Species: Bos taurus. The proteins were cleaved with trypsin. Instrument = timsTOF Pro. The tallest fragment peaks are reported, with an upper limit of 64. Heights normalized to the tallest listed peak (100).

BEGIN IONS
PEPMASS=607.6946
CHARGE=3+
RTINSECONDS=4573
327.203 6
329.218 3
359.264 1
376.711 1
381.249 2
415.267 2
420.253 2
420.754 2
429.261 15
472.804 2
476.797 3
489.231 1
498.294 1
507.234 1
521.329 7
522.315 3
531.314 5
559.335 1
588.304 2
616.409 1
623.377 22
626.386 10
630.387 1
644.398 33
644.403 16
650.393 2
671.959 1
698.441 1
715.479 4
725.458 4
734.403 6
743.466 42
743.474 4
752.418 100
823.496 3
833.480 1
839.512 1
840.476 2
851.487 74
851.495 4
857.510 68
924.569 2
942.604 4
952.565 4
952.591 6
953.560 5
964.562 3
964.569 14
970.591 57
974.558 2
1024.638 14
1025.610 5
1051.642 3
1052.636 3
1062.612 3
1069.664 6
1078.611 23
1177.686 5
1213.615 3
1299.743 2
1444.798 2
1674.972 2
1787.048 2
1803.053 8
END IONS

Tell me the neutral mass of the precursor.
1820.062 Da, which is the difference m/z − 1.00728 multiplied by 3.

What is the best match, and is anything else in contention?
KTVTTLVNLVETYIVK (very high)

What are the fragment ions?
y3 +IVK at 359.264, y5 +TY at 623.377, y6 +E at 752.418, y6++ at 376.711, y7 +V at 851.487, y8 +L at 964.569, y9 +N at 1078.611, y10 +V at 1177.686, y13+++ +TTL at 498.294, b3 +KTV at 329.218, b5 +TT at 531.314, b6 +L at 644.398, b7 +V at 743.466, b8 +N at 857.510, b8++ at 429.261, b9 +L at 970.591, b10 +V at 1069.664, b12 +ET at 1299.743, b15 +YIV at 1674.972, y6-H2O at 734.403, y7-H2O at 833.480, b6-H2O at 626.386, b7-H2O at 725.458, b8-NH3 at 840.476, b8-H2O++ at 420.253, b9-H2O at 952.591, b9-NH3 at 953.560, b9-H2O++ at 476.797, b10-H2O at 1051.642, b10-NH3 at 1052.636, b13-H2O at 1444.798, a9 at 942.604, internal LVN at 327.203